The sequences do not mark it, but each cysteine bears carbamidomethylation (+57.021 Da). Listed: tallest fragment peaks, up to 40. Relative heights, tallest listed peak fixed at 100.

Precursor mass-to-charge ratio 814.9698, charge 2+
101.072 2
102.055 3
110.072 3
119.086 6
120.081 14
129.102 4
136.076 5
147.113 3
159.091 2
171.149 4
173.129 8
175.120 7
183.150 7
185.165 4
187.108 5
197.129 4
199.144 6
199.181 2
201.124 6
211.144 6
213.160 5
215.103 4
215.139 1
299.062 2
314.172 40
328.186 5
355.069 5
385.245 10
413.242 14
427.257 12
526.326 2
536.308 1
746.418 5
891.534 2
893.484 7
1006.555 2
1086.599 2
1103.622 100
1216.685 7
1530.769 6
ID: VVDVLPLFSINGTVR - 99%
Modified residues: none
Precursor error: -2.9 ppm
Share of listed intensity explained: 82%
Bonds covered: 7 of 14
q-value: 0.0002
Source protein: Flagellar attachment zone protein 1 conserved domain-containing protein (Tb10.70.7320, Q38CF6)
Residues: 62-76
Taxon: Trypanosoma brucei
Observed mass: 1627.925 Da
Annotated peaks: 120.081: immonium F; 171.149: a2; 173.129: internal SI-CO; 175.120: y1; 183.150: internal LP-CO; 185.165: internal VL-CO; 187.108: internal VD-CO; 199.144: b2; 201.124: internal SI; 211.144: internal LP; 213.160: internal VL; 215.103: internal VD; 314.172: b3; 328.186: internal DVL; 385.245: a4; 413.242: b4; 427.257: internal VDVL; 526.326: b5; 746.418: y7; 893.484: y8; 1086.599: y10-NH3; 1103.622: y10

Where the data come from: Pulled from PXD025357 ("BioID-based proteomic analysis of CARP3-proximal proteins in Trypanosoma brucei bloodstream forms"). Sample organism: Trypanosoma brucei. Experimental condition: material: cells; time: bloodstream form. The sample was digested using trypsin. Data acquired on Q Exactive. Multiply charged fragments may be listed at their singly charged m/z, since the data were charge-deconvoluted.